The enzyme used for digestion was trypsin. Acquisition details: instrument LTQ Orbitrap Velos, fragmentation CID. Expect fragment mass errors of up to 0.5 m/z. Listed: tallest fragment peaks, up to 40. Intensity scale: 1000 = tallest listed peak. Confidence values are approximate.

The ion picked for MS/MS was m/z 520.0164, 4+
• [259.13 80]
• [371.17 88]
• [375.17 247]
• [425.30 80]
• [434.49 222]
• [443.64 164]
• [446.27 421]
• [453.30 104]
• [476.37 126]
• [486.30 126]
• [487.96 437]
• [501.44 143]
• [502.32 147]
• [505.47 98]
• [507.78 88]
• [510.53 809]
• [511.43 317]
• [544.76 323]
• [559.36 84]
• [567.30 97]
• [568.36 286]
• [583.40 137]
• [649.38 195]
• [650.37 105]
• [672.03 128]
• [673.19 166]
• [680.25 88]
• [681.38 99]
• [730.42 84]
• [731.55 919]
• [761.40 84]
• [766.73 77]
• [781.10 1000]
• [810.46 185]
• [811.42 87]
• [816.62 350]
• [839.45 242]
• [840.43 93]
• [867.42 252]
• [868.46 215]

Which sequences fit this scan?
HKIVSDPEHGVFDVAAAER
Confidence in the match: 0.98

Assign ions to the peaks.
259.13 = y5^2, 375.17 = y3, 434.49 = y12^3, 446.27 = y4, 487.96 = b13^3, 544.76 = b15^3, 567.30 = y16^3, 680.25 = b6, 731.55 = b13^2 or y7, 781.10 = b14^2, 816.62 = b15^2